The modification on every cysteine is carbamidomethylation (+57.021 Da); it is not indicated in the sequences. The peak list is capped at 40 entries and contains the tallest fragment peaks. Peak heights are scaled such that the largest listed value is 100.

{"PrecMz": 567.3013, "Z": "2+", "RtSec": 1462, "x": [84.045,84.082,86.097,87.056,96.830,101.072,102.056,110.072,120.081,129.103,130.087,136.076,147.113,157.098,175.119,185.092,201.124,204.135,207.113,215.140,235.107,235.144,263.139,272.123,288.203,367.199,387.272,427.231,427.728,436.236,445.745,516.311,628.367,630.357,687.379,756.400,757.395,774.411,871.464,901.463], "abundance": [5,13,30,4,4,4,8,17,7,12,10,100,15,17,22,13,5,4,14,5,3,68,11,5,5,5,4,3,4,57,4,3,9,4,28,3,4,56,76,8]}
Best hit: YVPSGNEVIR
Confidence: almost certain
Runners-up: nothing close
Modified residues: none | Formula: C50H80N14O16 | Theoretical neutral mass: 1132.5877 Da | Mass error: +0.3 ppm | Share of listed intensity explained: 77% | Bond coverage: 8 of 9
Labelled peaks:
84.05  E-H2O immonium
86.10  L/I immonium
87.06  N immonium
102.06  E immonium
136.08  Y immonium
157.10  PS-CO internal
175.12  y1
185.09  PS internal
235.14  a2
263.14  b2
288.20  y2
387.27  y3
427.23  y8-H2O++
436.24  y8++
516.31  y4
630.36  y5
687.38  y6
756.40  y7-H2O
774.41  y7
871.46  y8

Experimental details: Enzymatic digestion was performed using trypsin. Acquired with HCD fragmentation.